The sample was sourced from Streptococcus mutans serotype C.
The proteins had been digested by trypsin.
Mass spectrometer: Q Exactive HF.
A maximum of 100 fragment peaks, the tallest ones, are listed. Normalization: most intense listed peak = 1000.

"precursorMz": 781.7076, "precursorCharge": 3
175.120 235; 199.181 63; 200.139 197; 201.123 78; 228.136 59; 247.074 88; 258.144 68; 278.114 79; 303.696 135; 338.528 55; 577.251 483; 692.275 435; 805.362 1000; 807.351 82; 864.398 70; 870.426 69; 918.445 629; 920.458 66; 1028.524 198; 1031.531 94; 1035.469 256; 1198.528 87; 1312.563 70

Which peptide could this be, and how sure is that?
MDFEKIEAAYNLLLDNC(cam)QR (0.99)

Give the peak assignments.
y1 = 175.120; y4 = 577.251; y5 = 692.275; y6 = 805.362; y7 = 918.445; y8 = 1031.531; b2 = 247.074; b9 = 1035.469; b10 = 1198.528; b11 = 1312.563; int NL-CO = 200.139; int NL = 228.136; int EK = 258.144; int YN = 278.114

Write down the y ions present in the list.
y1, y4, y5, y6, y7 and y8.

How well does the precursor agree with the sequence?
Using the theoretical m/z of 781.7084, one obtains an error of -1.1 ppm.

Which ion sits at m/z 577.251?
The peak at m/z 577.251 is y4: the last 4 residues (NCQR), charge 1+.